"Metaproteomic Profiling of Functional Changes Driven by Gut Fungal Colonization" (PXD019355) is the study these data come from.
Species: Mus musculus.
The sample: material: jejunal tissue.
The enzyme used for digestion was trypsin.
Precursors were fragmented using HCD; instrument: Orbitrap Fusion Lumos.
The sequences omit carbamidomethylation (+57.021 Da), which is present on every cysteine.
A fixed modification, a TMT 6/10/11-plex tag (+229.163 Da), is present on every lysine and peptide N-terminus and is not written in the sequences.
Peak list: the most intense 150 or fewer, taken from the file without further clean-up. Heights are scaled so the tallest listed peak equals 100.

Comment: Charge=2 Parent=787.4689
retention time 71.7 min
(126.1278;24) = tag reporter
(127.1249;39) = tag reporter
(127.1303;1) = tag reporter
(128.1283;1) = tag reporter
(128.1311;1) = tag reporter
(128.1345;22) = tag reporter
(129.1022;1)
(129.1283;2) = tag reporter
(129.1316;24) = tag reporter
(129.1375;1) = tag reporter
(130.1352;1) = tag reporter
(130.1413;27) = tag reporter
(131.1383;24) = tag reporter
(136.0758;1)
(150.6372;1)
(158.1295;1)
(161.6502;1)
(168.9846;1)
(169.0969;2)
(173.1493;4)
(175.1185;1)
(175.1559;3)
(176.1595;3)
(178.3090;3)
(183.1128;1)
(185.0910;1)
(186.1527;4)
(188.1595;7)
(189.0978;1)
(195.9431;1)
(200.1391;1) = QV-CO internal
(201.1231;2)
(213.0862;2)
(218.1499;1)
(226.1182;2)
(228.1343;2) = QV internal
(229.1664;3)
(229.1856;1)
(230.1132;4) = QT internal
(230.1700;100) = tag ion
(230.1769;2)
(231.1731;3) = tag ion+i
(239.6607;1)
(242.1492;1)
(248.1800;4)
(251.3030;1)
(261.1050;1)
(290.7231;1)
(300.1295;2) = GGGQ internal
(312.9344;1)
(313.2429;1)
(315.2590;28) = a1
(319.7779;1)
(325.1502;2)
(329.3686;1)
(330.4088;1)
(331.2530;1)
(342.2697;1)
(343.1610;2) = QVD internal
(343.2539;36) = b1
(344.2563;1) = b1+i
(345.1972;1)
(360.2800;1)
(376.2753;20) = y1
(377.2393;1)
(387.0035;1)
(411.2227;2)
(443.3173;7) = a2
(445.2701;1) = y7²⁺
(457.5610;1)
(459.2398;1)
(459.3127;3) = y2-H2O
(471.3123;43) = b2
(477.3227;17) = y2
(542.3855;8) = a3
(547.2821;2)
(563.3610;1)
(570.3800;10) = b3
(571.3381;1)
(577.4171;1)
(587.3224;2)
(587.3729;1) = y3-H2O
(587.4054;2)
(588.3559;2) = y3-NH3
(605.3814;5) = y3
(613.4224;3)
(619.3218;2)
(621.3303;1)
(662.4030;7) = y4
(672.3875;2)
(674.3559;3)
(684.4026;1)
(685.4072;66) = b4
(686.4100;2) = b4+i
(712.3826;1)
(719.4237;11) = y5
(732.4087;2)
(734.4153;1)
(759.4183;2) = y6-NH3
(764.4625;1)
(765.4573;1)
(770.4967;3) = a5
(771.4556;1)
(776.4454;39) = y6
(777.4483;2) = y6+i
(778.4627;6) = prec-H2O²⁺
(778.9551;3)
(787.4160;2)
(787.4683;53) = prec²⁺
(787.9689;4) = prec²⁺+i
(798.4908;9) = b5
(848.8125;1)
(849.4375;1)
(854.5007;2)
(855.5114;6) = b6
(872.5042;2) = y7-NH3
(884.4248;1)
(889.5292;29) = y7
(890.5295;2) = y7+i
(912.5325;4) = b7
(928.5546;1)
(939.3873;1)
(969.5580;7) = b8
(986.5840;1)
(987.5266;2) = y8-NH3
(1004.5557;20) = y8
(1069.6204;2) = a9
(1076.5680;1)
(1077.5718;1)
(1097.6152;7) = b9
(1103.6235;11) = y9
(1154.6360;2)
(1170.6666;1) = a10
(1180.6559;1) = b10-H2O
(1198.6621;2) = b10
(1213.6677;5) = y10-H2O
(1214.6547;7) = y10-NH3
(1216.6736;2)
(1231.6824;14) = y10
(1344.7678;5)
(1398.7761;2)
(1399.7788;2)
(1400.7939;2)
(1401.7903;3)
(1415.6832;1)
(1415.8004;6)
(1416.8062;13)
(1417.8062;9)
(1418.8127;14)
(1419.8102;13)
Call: IQVDIGGGQTK, probability 0.99
Modifications: only the fixed ones | Formula: C63[13C]8H122N16[15N]2O21 | Monoisotopic mass: 1572.9241 Da | Error: -0.5 ppm | Cleavages seen: 10 of 10 | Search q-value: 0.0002 | Protein match: Endoplasmic reticulum chaperone BiP (Hspa5, P20029) | Residues whose order the peaks leave open: none